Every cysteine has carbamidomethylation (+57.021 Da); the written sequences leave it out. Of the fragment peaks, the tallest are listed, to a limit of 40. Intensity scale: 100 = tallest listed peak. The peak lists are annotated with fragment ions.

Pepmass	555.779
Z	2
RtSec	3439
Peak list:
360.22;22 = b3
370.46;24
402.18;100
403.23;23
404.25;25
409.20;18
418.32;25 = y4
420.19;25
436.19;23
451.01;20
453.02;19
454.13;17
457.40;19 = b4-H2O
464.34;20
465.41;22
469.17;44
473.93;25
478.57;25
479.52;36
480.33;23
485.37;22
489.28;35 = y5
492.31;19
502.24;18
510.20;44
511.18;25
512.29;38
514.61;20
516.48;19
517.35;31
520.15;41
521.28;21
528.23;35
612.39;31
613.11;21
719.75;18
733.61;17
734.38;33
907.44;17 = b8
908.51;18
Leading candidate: FVIDM[Oxidation]ATLGQ
Match probability: 90%
Mods: oxidation on M5 | Matched intensity: 11% | Backbone bonds with an ion: 4 of 9

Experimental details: The sample analysed here came from Trypanosoma cruzi Dm28c. Sample conditions: strain: Dm28c; genotype: wild type. Digestion of the proteins employed trypsin. Analysis was carried out on LTQ Orbitrap XL ETD. Low-resolution MS/MS; allow 0.5 m/z on fragment masses.